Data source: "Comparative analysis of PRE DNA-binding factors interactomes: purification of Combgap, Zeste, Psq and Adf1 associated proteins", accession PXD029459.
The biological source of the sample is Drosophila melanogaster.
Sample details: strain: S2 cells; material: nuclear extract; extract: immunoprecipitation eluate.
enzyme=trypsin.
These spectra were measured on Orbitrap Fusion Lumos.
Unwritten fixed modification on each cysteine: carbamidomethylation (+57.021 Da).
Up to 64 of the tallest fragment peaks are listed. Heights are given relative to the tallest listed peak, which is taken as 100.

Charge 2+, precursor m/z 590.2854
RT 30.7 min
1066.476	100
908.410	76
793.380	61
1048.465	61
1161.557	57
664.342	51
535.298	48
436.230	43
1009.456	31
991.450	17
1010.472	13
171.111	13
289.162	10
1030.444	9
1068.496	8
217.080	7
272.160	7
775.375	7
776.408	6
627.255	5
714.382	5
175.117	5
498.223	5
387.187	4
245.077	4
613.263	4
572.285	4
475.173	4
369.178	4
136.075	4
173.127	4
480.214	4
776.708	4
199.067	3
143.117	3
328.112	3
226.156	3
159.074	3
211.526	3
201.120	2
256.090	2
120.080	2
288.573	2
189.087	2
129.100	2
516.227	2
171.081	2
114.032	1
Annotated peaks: 175.117 (y1), 289.162 (y2), 436.230 (y3), 535.298 (y4), 664.342 (y5), 793.380 (y6), 908.410 (y7), 1009.456 (y8), 1066.476 (y9), 171.111 (b2), 272.160 (b3), 387.187 (b4), 516.227 (b5), 775.375 (y6-H2O), 991.450 (y8-H2O), 1048.465 (y9-H2O), 369.178 (b4-H2O), 498.223 (b5-H2O), 627.255 (b6-H2O), 143.117 (a2), 189.087 (int TD-CO), 217.080 (int TD), 245.077 (int DE), 120.080 (immonium F)
Sequence: LGTDEEVFNR
Match confidence: 0.99
Could also be: none
Elemental formula: C50H78N14O19; Theoretical neutral mass: 1178.5568 Da; Intensity explained: 79%; Backbone bonds with an ion: 9 of 9; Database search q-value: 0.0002; Protein: Annexin B10 (AnxB10, P22465); Species: Drosophila melanogaster; Observed mass: 1178.556 Da; Order taken from the database: none